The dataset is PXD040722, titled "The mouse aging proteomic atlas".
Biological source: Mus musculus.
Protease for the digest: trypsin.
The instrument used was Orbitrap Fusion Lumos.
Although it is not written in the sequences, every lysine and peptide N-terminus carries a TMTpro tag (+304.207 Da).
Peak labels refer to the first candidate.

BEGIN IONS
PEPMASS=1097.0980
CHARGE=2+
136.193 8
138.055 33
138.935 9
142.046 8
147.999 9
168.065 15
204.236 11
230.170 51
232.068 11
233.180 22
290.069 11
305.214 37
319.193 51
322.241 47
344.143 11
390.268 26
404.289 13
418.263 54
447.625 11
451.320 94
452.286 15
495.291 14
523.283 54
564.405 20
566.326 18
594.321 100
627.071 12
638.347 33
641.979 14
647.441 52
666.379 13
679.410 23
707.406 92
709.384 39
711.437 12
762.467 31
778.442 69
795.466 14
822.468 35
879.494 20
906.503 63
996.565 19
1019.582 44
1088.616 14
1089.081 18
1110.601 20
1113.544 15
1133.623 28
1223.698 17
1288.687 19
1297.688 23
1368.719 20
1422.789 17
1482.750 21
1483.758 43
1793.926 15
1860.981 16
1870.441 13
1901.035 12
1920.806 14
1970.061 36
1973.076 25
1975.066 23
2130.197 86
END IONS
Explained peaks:
y1	451.320
y2	564.405
y3	711.437
b1	523.283
b2	594.321
b3	707.406
b4	778.442
b5	906.503
b6	1019.582
b7	1133.623
b10	1482.750
y3-64	647.441
y4-64	762.467
y5-18	879.494
y6-64	996.565
y8-64	1223.698
y10-64	1422.789
a1	495.291
a2	566.326
a3	679.410
tag ion	305.214
Candidates, best first: {"W[Dioxidation]AIAQLNYADM[Oxidation]LK": "90%"}
PTMs: dioxidation on W1 and oxidation on M11; Calculated mass: 2192.1797 Da; Mass error: +0.8 ppm; Explained intensity: 46%; Cleavages seen: 10 of 12; Organism: Mus musculus; Observed mass: 2192.181 Da